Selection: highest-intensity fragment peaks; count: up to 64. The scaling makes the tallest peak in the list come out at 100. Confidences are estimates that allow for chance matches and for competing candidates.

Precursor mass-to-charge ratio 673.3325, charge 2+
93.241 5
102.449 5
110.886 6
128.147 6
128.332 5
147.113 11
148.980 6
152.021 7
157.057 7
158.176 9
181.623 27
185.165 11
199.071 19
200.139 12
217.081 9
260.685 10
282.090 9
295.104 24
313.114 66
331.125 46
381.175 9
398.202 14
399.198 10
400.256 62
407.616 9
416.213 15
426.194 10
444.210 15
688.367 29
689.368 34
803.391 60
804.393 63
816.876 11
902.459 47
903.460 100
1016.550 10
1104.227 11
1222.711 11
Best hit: ESNIVDGSGSPGVK (99%)
Molecular formula: C55H92N16O23 | Calculated monoisotopic mass: 1344.6521 Da | Precursor error: -1.2 ppm | Backbone bonds with an ion: 7 of 13 | Measured neutral mass: 1344.650 Da | Order not shown by the fragments: E1-S2, G7-S10, P11-V13
Peak annotations:
y1 147.113
b2-H2O 199.071
b2 217.081
b3-H2O 313.114
b3 331.125
y4 400.256
a4 416.213
b4-H2O 426.194
b4 444.210
y8 688.367
y9 803.391
y9 iso1 804.393
y10 902.459

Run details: Taxon: Arabidopsis thaliana. Experimental condition: genotype: DCS3 overexpression (HA tag); treatment: immunoprecipitation bait DCS3 (HA tag). Proteins were digested with trypsin. The peptide ions were fragmented by HCD; the mass spectrometer was Orbitrap Fusion.